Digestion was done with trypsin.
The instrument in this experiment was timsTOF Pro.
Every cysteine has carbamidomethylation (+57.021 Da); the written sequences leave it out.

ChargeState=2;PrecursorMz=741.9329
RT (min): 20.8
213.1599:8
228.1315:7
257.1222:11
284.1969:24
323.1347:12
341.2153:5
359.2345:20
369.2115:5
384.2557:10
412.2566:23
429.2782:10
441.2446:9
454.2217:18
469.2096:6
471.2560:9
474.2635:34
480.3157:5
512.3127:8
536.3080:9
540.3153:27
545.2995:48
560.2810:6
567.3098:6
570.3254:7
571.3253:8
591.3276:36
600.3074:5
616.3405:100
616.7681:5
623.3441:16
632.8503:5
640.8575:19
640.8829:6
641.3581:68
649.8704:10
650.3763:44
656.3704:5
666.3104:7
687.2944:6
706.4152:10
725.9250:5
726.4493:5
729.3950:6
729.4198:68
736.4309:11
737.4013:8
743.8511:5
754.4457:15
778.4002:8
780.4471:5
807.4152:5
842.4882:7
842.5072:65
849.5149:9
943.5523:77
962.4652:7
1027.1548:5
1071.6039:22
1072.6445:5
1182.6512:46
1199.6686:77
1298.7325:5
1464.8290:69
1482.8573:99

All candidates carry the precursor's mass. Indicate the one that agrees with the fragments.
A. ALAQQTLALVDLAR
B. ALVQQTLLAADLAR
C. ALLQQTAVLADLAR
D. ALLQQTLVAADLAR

Which one? B, ALVQQTLLAADLAR. Matches (b and y ions) = 5 for A, 18 for B, 6 for C and 7 for D.

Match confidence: 99%
Peaks accounted for: 213.1599 [internal-LV] | 228.1315 [internal-VQ] | 257.1222 [internal-QQ] | 284.1969 [b3] | 341.2153 [internal-LVQ] | 359.2345 [y3] | 384.2557 [a4] | 412.2566 [b4] | 471.2560 [internal-QQTL] | 474.2635 [y4] | 512.3127 [a5] | 536.3080 [y10^2+] | 540.3153 [b5] | 545.2995 [y5] | 591.3276 [y11-H2O^2+] | 616.3405 [y6] | 623.3441 [b6-H2O] | 640.8575 [y12-H2O^2+] | 641.3581 [b6] | 649.8704 [y12^2+] | 706.4152 [y13^2+] | 726.4493 [a7] | 729.4198 [y7] | 736.4309 [b7-H2O] | 754.4457 [b7] | 842.5072 [y8] | 849.5149 [b8-H2O] | 943.5523 [y9] | 1071.6039 [y10] | 1182.6512 [y11-NH3] | 1199.6686 [y11] | 1298.7325 [y12] | 1482.8573 [precursor]